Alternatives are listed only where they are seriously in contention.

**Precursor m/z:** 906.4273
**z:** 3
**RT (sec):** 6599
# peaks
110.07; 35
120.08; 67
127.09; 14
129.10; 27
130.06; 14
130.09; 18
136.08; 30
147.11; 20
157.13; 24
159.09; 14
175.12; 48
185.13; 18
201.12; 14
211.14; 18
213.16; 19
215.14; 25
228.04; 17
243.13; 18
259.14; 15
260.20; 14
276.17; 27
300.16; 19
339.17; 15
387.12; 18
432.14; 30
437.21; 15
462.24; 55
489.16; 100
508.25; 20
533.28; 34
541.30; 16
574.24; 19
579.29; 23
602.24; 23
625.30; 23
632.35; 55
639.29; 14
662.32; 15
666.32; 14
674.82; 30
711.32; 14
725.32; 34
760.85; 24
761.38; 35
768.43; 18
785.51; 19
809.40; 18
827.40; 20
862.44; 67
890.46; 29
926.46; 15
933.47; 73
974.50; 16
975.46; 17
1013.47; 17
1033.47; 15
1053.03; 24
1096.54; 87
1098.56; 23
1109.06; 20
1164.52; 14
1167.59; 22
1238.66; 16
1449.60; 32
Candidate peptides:
* DHAIAATFFSCIACVAYATEVAWTR (prob. 0.90)
Modified residues: none; Formula: C123H181N31O35S2; Calculated monoisotopic mass: 2716.2778 Da; Mass error: -6.5 ppm; Share of listed intensity explained: 53%; Backbone bonds with an ion: 17 of 24; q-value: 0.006; From protein: Myeloid-associated differentiation marker (MYADM, Q96S97); Organism: Homo sapiens; Neutral mass: 2716.260 Da
Peak annotations: 110.07 (imm. H), 120.08 (imm. F), 136.08 (imm. Y), 157.13 (int AI-CO), 159.09 (imm. W), 175.12 (y(1)+), 185.13 (int AI), 259.14 (y(2)-NH3+), 276.17 (y(2)+), 300.16 (int EVA), 437.21 (b(4)+), 462.24 (y(3)+), 508.25 (b(5)+), 533.28 (y(4)+), 579.29 (b(6)+), 632.35 (y(5)+), 639.29 (b(12)++), 662.32 (b(7)-H2O+), 674.82 (b(13)++), 761.38 (y(6)+), 809.40 (b(8)-H2O+), 827.40 (b(8)+), 862.44 (y(7)+), 933.47 (y(8)+), 1096.54 (y(9)+), 1164.52 (b(11)+), 1167.59 (y(10)+)

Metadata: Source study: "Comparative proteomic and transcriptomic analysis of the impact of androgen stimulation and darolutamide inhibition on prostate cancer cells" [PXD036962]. This sample is of Homo sapiens origin. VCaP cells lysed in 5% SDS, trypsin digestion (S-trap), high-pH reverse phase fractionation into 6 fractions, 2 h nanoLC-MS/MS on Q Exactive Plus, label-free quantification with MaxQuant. Sample details: strain: VCaP; material: prostate cancer cell line. For digestion, trypsin was used. Precursors were fragmented using HCD; instrument: Q Exactive Plus.